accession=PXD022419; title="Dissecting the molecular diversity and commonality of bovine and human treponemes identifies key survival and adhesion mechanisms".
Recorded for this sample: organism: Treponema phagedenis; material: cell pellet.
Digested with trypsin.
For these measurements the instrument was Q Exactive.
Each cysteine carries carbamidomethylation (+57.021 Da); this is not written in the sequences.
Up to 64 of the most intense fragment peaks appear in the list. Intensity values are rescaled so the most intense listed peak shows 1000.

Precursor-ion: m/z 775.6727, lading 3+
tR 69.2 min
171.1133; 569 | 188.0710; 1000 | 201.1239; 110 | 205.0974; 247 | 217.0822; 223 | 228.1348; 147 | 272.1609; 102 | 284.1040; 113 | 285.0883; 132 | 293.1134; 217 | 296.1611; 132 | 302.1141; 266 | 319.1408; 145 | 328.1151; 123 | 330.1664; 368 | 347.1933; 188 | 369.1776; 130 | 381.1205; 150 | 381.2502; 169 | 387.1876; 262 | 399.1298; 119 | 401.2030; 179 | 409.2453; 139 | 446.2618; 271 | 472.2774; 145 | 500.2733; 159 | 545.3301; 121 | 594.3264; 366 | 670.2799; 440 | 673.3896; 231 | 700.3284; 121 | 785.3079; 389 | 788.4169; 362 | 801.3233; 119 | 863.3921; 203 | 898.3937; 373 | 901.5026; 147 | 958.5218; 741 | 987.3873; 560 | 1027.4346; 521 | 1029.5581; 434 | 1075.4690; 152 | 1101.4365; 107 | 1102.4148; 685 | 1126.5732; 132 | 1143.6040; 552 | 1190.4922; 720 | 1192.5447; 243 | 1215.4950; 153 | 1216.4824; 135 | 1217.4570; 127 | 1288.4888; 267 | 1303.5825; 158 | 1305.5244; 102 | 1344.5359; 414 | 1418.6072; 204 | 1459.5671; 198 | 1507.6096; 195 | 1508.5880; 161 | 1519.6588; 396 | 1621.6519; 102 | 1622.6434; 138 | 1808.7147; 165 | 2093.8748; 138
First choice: AVTDLYEIDARDPDDMADNW - 0.90
Modified residues: none | Precursor mass error: +2.6 ppm | Bonds covered: 7 of 19 | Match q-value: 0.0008
Ions assigned:
171.1133; 569 (b2) | 188.0710; 1000 (?) | 201.1239; 110 (?) | 205.0974; 247 (y1) | 217.0822; 223 (?) | 228.1348; 147 (?) | 272.1609; 102 (b3) | 284.1040; 113 (?) | 285.0883; 132 (?) | 293.1134; 217 (?) | 296.1611; 132 (?) | 302.1141; 266 (y2-NH3) | 319.1408; 145 (y2) | 328.1151; 123 (?) | 330.1664; 368 (?) | 347.1933; 188 (?) | 369.1776; 130 (b4-H2O) | 381.1205; 150 (?) | 381.2502; 169 (?) | 387.1876; 262 (b4) | 399.1298; 119 (?) | 401.2030; 179 (?) | 409.2453; 139 (?) | 446.2618; 271 (?) | 472.2774; 145 (a5) | 500.2733; 159 (b5) | 545.3301; 121 (?) | 594.3264; 366 (?) | 670.2799; 440 (?) | 673.3896; 231 (?) | 700.3284; 121 (?) | 785.3079; 389 (?) | 788.4169; 362 (?) | 801.3233; 119 (?) | 863.3921; 203 (?) | 898.3937; 373 (?) | 901.5026; 147 (?) | 958.5218; 741 (?) | 987.3873; 560 (?) | 1027.4346; 521 (y17 2+) | 1029.5581; 434 (?) | 1075.4690; 152 (?) | 1101.4365; 107 (?) | 1102.4148; 685 (?) | 1126.5732; 132 (?) | 1143.6040; 552 (?) | 1190.4922; 720 (?) | 1192.5447; 243 (?) | 1215.4950; 153 (?) | 1216.4824; 135 (y10-H2O) | 1217.4570; 127 (y10-NH3) | 1288.4888; 267 (y11-NH3) | 1303.5825; 158 (?) | 1305.5244; 102 (y11) | 1344.5359; 414 (?) | 1418.6072; 204 (?) | 1459.5671; 198 (?) | 1507.6096; 195 (?) | 1508.5880; 161 (?) | 1519.6588; 396 (?) | 1621.6519; 102 (?) | 1622.6434; 138 (?) | 1808.7147; 165 (y15-NH3) | 2093.8748; 138 (?)